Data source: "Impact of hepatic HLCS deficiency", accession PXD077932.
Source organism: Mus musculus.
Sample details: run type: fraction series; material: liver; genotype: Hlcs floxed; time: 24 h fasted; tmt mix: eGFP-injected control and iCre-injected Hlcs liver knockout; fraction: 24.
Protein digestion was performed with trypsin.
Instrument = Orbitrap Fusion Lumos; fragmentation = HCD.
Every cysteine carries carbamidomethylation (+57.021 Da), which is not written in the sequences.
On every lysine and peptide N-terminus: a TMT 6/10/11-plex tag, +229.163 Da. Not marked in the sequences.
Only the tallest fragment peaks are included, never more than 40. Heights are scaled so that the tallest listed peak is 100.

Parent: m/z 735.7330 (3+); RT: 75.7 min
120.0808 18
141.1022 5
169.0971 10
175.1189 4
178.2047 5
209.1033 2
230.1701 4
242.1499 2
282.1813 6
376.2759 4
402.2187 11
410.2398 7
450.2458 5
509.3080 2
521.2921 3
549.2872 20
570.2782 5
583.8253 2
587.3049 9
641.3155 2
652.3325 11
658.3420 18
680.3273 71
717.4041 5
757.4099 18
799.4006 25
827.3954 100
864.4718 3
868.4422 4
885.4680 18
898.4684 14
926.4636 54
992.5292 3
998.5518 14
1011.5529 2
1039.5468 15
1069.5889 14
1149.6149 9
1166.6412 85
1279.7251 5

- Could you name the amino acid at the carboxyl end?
  Arginine, written R.

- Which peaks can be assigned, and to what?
    175.1189 y1 +R
  450.2458 y3 +FQ
  587.3049 y4 +H
  658.3420 y5 +A
  757.4099 y6 +V
  885.4680 y7 +Q
  998.5518 y8 +L
  1069.5889 y9 +A
  1166.6412 y10 +P
  583.8253 y10(2+)
  1279.7251 y11 +I
  402.2187 b2 +GD
  549.2872 b3 +F
  680.3273 b4 +M
  827.3954 b5 +F
  926.4636 b6 +V
  1039.5468 b7 +I
  570.2782 y4-17
  641.3155 y5-17
  868.4422 y7-17
  1149.6149 y10-17
  521.2921 a3
  652.3325 a4
  799.4006 a5
  898.4684 a6
  1011.5529 a7
  141.1022 int(PA-28)
  169.0971 int(PA)
  209.1033 int(AH)
  242.1499 int(LQ)
  282.1813 int(IPA)
  410.2398 int(PALQ)
  509.3080 int(PALQV)
  120.0808 immonium F
  230.1701 tag ion

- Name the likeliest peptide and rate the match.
  GDFMFVIPALQVAHFQR, probability 0.99

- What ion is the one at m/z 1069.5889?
  m/z 1069.5889, ion y9, the last 9 residues (ALQVAHFQR), charge 1+.

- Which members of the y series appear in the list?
  y1, y3, y4, y5, y6, y7, y8, y9, y10 and y11.

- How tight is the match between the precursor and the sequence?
  Taking 735.7329 as the calculated m/z, the error equals +0.2 ppm.

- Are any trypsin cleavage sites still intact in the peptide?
  Count: 0.